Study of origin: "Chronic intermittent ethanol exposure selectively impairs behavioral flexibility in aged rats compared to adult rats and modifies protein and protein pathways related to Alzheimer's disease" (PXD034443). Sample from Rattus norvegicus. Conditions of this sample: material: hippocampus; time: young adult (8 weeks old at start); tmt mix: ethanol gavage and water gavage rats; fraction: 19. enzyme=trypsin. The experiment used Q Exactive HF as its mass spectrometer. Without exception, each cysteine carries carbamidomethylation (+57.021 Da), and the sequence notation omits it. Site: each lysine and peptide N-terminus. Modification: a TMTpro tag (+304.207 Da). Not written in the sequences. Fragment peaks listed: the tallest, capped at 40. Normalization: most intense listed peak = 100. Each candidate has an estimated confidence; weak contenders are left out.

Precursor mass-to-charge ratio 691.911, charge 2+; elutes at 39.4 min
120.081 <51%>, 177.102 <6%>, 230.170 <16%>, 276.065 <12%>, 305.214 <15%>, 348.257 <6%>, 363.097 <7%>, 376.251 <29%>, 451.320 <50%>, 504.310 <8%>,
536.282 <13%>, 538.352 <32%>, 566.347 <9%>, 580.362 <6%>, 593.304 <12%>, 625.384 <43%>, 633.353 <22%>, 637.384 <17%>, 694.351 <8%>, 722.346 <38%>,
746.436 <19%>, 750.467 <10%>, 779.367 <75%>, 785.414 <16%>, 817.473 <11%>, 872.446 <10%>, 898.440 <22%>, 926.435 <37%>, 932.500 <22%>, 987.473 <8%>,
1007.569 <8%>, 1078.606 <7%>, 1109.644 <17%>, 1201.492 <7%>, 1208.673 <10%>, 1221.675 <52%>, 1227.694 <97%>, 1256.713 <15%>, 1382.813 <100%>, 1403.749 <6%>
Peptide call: AQEIADK, probability 99%
Modifications: only the fixed ones; Formula: C48[13C]14H105N11[15N]4O19; Calculated monoisotopic mass: 1381.8062 Da; Protein: RCG46046 (Astn1, A6ID38); Protein positions: 1161-1167; Residues whose order the peaks leave open: none
What each peak is: whole tag at 305.214, a1 at 348.257, b1 at 376.251, y1 at 451.320, b2 at 504.310, y2 at 566.347, b3 at 633.353, y3 at 637.384, b4 at 746.436, y4 at 750.467, b5 at 817.473, b6 at 932.500, y6 at 1007.569, precursor at 1382.813